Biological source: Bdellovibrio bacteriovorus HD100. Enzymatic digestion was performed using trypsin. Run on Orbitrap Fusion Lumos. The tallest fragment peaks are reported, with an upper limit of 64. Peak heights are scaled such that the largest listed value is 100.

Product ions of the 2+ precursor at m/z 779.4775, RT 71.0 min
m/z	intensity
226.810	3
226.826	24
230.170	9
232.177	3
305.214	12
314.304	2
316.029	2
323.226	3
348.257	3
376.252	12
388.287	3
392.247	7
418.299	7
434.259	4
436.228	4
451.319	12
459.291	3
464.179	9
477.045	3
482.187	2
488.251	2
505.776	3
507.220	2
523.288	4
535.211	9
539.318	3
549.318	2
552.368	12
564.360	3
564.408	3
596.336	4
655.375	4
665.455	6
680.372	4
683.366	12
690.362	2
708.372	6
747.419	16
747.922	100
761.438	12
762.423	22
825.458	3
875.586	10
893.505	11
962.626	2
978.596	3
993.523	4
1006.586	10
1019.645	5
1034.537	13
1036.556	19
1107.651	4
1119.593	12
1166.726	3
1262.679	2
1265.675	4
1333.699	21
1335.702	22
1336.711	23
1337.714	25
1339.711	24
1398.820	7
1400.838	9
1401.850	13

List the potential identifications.
#1 [TMTpro]-SFGSPLITK[TMTpro], very strong

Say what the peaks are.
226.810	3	unknown
226.826	24	unknown
230.170	9	unknown
232.177	3	unknown
305.214	12	intact tag
314.304	2	unknown
316.029	2	unknown
323.226	3	unknown
348.257	3	unknown
376.252	12	unknown
388.287	3	unknown
392.247	7	b1
418.299	7	unknown
434.259	4	unknown
436.228	4	unknown
451.319	12	y1
459.291	3	unknown
464.179	9	unknown
477.045	3	unknown
482.187	2	unknown
488.251	2	unknown
505.776	3	unknown
507.220	2	unknown
523.288	4	unknown
535.211	9	unknown
539.318	3	b2
549.318	2	unknown
552.368	12	y2
564.360	3	unknown
564.408	3	unknown
596.336	4	b3
655.375	4	a4
665.455	6	y3
680.372	4	unknown
683.366	12	b4
690.362	2	unknown
708.372	6	unknown
747.419	16	unknown
747.922	100	unknown
761.438	12	unknown
762.423	22	b5-H2O
825.458	3	unknown
875.586	10	y5
893.505	11	b6
962.626	2	y6
978.596	3	a7
993.523	4	unknown
1006.586	10	b7
1019.645	5	y7
1034.537	13	unknown
1036.556	19	unknown
1107.651	4	b8
1119.593	12	unknown
1166.726	3	y8
1262.679	2	unknown
1265.675	4	unknown
1333.699	21	unknown
1335.702	22	unknown
1336.711	23	unknown
1337.714	25	unknown
1339.711	24	unknown
1398.820	7	unknown
1400.838	9	unknown
1401.850	13	unknown
Likely interfering peptide: [TMTpro]-AM[Oxidation]PNLYIGFGR (2+, m/z 779.92): y4 436.228, b2 523.288, y5 549.318, y7 825.458, y9 1036.556